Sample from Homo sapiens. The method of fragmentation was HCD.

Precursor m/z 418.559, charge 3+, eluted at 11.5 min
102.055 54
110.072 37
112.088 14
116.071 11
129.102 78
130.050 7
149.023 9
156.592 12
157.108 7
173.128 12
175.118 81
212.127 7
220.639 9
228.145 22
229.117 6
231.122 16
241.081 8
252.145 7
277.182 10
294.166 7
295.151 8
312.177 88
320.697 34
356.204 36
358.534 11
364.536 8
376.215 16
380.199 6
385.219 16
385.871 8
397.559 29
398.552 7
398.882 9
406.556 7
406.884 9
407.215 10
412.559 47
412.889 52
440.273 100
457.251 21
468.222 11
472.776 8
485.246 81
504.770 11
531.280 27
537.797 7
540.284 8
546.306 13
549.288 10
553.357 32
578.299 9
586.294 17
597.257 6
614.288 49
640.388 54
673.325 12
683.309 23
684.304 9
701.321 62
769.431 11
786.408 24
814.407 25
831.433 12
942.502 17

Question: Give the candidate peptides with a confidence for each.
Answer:
1) RAQEESLKHR (secure, 99%)

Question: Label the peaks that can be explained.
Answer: 175.118 y1, 312.177 y2, 156.592 y2^2+, 440.273 y3, 220.639 y3^2+, 553.357 y4, 277.182 y4^2+, 640.388 y5, 320.697 y5^2+, 769.431 y6, 385.219 y6^2+, 549.288 y9^2+, 228.145 b2, 356.204 b3, 485.246 b4, 614.288 b5, 701.321 b6, 814.407 b7, 942.502 b8, 540.284 b9^2+, 157.108 y1-H2O, 294.166 y2-H2O, 295.151 y2-NH3, 212.127 y3-NH3^2+, 376.215 y6-H2O^2+, 468.222 b4-NH3, 597.257 b5-NH3, 683.309 b6-H2O, 531.280 b9-H2O^2+, 457.251 a4, 586.294 a5, 673.325 a6, 786.408 a7, 412.559 precursor-H2O^3+, 412.889 precursor-NH3^3+, 102.055 immonium E, 110.072 immonium H, 112.088 immonium R-NH3

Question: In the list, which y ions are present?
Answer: y1, y2, y3, y4, y5, y6 and y9.

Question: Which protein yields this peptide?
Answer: Trichoplein keratin filament-binding protein (TCHP, Q9BT92), residues 396 to 405.

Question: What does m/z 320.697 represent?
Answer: m/z 320.697 is due to y5^2+, that is, the last 5 residues (SLKHR), charge 2+.